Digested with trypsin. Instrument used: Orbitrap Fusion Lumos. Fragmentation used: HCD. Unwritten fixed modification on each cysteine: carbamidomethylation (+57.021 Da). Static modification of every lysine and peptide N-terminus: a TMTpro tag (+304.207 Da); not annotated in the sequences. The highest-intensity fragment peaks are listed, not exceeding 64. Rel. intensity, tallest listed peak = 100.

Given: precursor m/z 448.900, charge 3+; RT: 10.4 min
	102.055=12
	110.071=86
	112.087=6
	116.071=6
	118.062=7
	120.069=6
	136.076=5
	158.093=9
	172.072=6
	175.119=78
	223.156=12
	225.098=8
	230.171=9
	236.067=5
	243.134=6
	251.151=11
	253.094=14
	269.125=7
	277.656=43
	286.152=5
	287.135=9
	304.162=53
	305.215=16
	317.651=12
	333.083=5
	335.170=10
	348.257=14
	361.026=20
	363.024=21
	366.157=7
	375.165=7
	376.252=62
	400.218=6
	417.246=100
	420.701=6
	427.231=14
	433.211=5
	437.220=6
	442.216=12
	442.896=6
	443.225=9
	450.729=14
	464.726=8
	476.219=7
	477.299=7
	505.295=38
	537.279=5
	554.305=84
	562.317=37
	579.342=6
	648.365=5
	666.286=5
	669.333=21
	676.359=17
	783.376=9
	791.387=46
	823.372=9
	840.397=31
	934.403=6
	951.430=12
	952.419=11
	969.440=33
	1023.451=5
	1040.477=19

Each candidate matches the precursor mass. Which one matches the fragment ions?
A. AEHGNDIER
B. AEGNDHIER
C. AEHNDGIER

B, that is, AEGNDHIER.

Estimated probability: 99%
Explained peaks:
E immonium	102.055
H immonium	110.071
R-NH3 immonium	112.087
y1-NH3+	158.093
int. GN	172.072
y1+	175.119
int. HI-CO	223.156
int. DH-CO	225.098
int. IE	243.134
int. HI	251.151
int. DH	253.094
y4++	277.656
y2-H2O+	286.152
y2-NH3+	287.135
y2+	304.162
whole tag	305.215
y5++	335.170
a1+	348.257
b1+	376.252
y3-NH3+	400.218
y3+	417.246
y7++	420.701
parent-H2O+++	442.896
parent-NH3+++	443.225
b6++	464.726
y8-H2O++	476.219
a2+	477.299
b2+	505.295
y4-NH3+	537.279
y4+	554.305
b3+	562.317
a4+	648.365
y5+	669.333
b4+	676.359
y6+	783.376
b5+	791.387
y7-NH3+	823.372
y7+	840.397
y8-H2O+	951.430
y8-NH3+	952.419
y8+	969.440